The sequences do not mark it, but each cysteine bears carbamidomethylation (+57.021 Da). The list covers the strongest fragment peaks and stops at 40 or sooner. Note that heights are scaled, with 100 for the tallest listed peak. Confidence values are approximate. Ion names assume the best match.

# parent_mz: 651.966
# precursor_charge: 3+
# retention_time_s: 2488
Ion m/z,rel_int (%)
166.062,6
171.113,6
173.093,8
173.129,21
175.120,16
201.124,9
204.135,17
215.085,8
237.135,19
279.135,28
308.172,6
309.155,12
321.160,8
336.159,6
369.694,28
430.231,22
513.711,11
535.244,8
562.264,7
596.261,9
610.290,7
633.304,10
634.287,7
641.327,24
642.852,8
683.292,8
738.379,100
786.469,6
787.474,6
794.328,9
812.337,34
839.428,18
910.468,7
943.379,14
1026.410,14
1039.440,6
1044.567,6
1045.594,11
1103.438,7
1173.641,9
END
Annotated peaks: y2 +GK (204.135), y4 +PE (430.231), y6 +PN (641.327), y7 +P (738.379), y7++ (369.694), y8 +T (839.428), y9 +A (910.468), b2 +VH (237.135), b3 +A (308.172), b5 +CQ (596.261), b6 +S (683.292), b7 +E (812.337), b8 +M (943.379), b7-H2O (794.328), b9-H2O (1026.410), b9-H2O++ (513.711), int TA (173.093), int PPN (309.155)
Peptide call: VHACQSEMTATPPNPEGK
Confidence in the match: confident
Chemical formula: C80H128N24O29S2
Calculated monoisotopic mass: 1952.8720 Da
Intensity explained: 64%
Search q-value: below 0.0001

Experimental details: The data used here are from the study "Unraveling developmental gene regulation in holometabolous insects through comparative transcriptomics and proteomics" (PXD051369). The specimen is from Bombyx mori. Conditions of this sample: material: whole animal; time: pupa, day 3 post-pupation; stage: pupa. The proteins were cleaved with trypsin. Spectra were acquired by HCD fragmentation; the instrument was Orbitrap Exploris 480.